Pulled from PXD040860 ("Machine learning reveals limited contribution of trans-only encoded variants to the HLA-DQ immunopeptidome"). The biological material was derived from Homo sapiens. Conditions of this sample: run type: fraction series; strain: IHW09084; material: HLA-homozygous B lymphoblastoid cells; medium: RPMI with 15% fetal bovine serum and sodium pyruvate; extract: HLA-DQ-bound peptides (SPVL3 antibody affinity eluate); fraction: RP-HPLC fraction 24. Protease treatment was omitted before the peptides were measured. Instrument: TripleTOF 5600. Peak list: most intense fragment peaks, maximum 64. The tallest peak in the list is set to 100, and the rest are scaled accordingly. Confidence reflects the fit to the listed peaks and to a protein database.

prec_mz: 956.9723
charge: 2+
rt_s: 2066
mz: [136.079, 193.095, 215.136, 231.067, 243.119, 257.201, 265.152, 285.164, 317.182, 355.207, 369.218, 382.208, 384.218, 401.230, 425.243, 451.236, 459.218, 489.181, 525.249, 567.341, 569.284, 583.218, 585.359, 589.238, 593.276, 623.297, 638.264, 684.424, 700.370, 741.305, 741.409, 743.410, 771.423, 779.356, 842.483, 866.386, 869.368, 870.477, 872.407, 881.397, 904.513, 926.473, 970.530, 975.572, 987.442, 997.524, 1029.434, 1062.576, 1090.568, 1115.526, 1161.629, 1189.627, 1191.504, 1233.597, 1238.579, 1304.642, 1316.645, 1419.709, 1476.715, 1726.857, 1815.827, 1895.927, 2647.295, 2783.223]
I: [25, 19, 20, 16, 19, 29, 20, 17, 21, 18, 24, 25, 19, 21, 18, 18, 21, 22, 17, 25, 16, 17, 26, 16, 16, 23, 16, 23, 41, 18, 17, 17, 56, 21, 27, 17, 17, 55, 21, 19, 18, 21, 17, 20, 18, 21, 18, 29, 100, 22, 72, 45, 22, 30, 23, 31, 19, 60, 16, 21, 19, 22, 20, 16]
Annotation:
ion	m/z
y2	265.152
b5-18	569.284
b6	700.370
a7	743.410
b7	771.423
a8	842.483
b8	870.477
b10	1090.568
a11	1161.629
b11	1189.627
b12	1304.642
b13	1419.709
y15	1726.857
Interpretation: GEPRFIAVGYVDDTQFV
Confidence in the match: 99%
Modifications: none; Molecular formula: C88H129N21O27; Precursor mass error: -3.5 ppm; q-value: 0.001